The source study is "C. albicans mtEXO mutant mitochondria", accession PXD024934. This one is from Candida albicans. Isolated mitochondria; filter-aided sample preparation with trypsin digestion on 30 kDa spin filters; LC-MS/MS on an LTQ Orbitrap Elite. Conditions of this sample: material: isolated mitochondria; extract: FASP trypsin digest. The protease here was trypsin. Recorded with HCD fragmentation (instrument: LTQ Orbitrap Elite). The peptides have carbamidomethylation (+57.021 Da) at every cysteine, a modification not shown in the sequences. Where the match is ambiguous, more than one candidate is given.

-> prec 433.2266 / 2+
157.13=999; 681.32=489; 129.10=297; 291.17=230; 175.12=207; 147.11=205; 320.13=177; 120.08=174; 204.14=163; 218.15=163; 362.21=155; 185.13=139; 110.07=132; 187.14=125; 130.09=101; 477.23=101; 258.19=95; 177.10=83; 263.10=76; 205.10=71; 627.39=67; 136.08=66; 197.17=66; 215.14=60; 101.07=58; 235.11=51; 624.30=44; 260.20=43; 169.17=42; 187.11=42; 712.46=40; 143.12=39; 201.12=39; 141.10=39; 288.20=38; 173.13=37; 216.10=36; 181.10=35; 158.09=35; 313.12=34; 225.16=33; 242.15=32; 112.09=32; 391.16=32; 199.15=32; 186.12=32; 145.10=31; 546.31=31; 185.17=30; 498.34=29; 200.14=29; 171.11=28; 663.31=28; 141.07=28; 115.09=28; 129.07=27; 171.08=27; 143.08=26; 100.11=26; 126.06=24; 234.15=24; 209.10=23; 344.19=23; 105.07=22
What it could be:
  AIGFDASGK	99%
Formula: C38H60N10O13
Calculated monoisotopic mass: 864.4341 Da
Intensity explained: 67%
Backbone bonds with an ion: 7 of 8
Residues whose order the peaks leave open: A1-I2
Assignments:
120.08 F immonium
129.10 y1-H2O
130.09 y1-NH3
143.12 internal-IG-CO
147.11 y1
157.13 a2
171.11 internal-IG
177.10 internal-GF-CO
185.13 b2
186.12 y2-H2O
187.11 y2-NH3
204.14 y2
205.10 internal-GF
216.10 internal-ASG
235.11 internal-FD-CO
242.15 b3
263.10 internal-FD
291.17 y3
320.13 internal-GFD
344.19 y4-H2O
362.21 y4
391.16 internal-GFDA
477.23 y5
624.30 y6
663.31 y7-H2O
681.32 y7